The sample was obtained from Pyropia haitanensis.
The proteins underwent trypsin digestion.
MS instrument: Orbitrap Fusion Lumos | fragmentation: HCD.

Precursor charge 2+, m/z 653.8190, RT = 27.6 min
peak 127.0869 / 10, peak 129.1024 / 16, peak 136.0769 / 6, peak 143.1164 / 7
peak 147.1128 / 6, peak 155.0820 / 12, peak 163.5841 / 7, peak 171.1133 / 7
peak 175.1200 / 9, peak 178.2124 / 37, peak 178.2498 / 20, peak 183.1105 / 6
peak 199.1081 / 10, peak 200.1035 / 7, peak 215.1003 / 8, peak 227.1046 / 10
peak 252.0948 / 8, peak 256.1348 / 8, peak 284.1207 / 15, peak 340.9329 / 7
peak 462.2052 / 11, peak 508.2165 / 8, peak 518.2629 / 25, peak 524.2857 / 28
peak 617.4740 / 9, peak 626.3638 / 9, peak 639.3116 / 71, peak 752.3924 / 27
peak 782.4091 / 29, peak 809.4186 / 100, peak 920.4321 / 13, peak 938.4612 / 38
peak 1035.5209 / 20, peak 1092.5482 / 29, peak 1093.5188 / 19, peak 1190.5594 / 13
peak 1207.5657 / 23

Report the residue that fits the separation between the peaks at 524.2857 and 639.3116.
Peak-to-peak difference 115.0259; matches aspartate (D), residue mass 115.0269.

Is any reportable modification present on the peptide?
None to report.

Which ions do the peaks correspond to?
809.4186 is y7, 639.3116 is y5, 938.4612 is y8, 1092.5482 is y10, 524.2857 is y4, 752.3924 is y6, 518.2629 is y9^2, 1207.5657 is y11, 1035.5209 is y9, 155.0820 is internal-GP, 227.1046 is internal-PE, 127.0869 is internal-GP-CO, 199.1081 is internal-PE-CO, 175.1200 is y1, 215.1003 is b2, 171.1133 is internal-GI, 136.0769 is Imm-Y

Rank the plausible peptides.
1) VDGPEGIDSVYR, probability 0.99

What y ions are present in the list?
y1, y4, y5, y6, y7, y8, y9, y10 and y11.

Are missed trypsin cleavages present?
No.